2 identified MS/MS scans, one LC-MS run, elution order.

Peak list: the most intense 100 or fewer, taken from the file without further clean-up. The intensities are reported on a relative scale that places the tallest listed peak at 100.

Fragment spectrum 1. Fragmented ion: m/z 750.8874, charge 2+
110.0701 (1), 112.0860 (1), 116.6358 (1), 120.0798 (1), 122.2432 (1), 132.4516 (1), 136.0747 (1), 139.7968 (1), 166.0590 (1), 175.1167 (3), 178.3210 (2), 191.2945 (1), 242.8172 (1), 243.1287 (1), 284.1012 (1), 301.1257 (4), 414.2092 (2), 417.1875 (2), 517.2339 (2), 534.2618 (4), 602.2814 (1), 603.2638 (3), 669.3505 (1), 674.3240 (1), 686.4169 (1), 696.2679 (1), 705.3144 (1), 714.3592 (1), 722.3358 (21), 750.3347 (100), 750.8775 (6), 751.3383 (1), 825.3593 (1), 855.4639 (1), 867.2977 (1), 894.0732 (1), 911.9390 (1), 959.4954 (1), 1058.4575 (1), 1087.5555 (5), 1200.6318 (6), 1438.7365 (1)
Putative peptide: YHLGAVNSINWAR [90%]
Monoisotopic mass: 1499.7633 Da; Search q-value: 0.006; Observed mass: 1499.760 Da
Interpreted peaks: 175.12 y1; 959.50 y8; 1087.56 y10; 1200.63 y11; 669.35 y12^2+; 301.13 b2; 414.21 b3; 750.88 parent^2+; 110.07 imm(H); 112.09 imm(R-NH3); 136.07 imm(Y)

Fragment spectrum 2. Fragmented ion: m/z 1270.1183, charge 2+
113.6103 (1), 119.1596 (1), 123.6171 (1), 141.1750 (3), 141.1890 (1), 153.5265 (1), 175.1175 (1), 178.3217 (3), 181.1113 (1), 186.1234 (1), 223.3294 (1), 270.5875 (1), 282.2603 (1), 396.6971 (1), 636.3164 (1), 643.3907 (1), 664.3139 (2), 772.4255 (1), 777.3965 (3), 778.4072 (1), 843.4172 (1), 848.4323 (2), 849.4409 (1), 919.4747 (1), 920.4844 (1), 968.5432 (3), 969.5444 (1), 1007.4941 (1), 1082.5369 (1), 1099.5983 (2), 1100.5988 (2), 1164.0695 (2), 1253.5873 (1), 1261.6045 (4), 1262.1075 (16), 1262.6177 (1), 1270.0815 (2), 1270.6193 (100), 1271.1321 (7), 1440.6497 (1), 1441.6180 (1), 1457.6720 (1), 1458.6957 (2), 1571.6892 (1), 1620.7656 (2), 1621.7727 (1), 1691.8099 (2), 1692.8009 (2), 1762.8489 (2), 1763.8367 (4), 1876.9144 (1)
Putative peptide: NVAQNHLAAYNEDMPVEQLVQR [90%]
Monoisotopic mass: 2538.2285 Da; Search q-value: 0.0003; Observed mass: 2538.222 Da
Interpreted peaks: 175.12 y1; 643.39 y5; 772.43 y6; 968.54 y8; 1099.60 y9; 1620.77 y13; 1691.81 y14; 1762.85 y15; 664.31 b6; 777.40 b7; 848.43 b8; 919.47 b9; 1082.54 b10; 1440.65 b13; 1571.69 b14; 186.12 a2; 636.32 a6; 1261.60 parent-NH3^2+; 849.44 b8 iso1; 920.48 b9 iso1; 969.54 y8 iso1; 1100.60 y9 iso1; 1621.77 y13 iso1; 1692.80 y14 iso1

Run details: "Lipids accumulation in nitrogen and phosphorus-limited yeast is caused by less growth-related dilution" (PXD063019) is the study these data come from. The study covers Yarrowia lipolytica and Rhodotorula toruloides. Recorded for this sample: strain: IFO0880; material: cells; method: label-free data-dependent acquisition, Orbitrap Fusion Lumos. The peptides come from proteins digested with trypsin. Fragmented using HCD.